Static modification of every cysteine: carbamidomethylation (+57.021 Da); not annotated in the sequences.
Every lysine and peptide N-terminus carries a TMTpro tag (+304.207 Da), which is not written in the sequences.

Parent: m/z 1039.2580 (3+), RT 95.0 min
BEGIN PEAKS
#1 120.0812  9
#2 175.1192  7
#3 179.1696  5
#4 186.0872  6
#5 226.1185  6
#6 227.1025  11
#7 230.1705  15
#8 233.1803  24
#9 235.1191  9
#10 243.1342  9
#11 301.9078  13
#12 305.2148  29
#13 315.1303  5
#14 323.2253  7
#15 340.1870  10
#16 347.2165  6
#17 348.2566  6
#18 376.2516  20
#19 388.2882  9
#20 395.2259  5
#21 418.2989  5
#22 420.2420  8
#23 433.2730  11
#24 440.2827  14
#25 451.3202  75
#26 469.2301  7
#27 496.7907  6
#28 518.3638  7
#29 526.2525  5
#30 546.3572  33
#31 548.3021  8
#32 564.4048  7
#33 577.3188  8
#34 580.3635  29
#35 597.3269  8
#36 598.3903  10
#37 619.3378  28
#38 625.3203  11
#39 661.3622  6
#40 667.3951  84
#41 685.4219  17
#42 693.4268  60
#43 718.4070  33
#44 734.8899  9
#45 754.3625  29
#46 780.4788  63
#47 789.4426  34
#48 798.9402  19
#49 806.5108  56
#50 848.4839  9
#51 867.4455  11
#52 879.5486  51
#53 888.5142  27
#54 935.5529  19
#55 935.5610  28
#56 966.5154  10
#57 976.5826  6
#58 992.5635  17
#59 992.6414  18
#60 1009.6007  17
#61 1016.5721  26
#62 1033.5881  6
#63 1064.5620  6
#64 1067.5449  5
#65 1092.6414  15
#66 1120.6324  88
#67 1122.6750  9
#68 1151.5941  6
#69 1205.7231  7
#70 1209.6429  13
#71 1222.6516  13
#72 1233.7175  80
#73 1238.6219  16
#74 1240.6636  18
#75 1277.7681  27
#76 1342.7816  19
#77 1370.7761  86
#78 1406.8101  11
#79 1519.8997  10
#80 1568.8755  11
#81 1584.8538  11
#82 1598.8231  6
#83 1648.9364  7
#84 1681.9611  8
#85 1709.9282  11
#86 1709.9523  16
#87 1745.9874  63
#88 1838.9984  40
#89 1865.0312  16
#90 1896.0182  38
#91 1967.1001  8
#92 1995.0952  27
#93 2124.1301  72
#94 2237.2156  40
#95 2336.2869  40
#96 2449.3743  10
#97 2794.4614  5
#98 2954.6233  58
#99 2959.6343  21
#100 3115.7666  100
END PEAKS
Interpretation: AGLFLEGQIHPELEGVEIVISEK [0.99]
Modified residues: only the fixed ones | Chemical formula: C130[13C]14H233N29[15N]4O42 | Precursor mass error: +1.9 ppm | Cleavages seen: 21 of 22 | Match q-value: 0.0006
Ions assigned:
3115.7666	prec
1120.6324	b8
1370.7761	b10
667.3951	y3
1233.7175	b9
451.3202	y1
2124.1301	b17
780.4788	y4
1745.9874	y13
693.4268	b4
806.5108	b5
879.5486	y5
2237.2156	b18
2336.2869	b19
1838.9984	b14
1896.0182	b15
546.3572	b3
305.2148	intact tag
580.3635	y2
1995.0952	b16
1277.7681	y9
376.2516	b1
798.9402	b12 2+
935.5529	b6
1342.7816	a10
992.6414	y6
1709.9523	b13
1865.0312	y14-H2O
1092.6414	a8
433.2730	b2
1406.8101	y10
227.1025	internal PE
625.3203	internal PELEGV
1519.8997	y11
2449.3743	b20
340.1870	internal PEL
120.0812	imm(F)
235.1191	internal HP
243.1342	internal LE
1967.1001	a16
1681.9611	a13
469.2301	internal PELE
1648.9364	y12
1205.7231	a9
518.3638	a3
186.0872	internal GQ
1033.5881	prec-NH3 3+
348.2566	a1
526.2525	internal PELEG
315.1303	internal EGQ

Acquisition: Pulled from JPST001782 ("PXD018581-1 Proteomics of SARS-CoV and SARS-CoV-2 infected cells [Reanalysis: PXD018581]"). Sample conditions: organism: Homo sapiens; strain: H1299; material: cells. Protein cleavage by trypsin. Spectra from Q Exactive HF-X.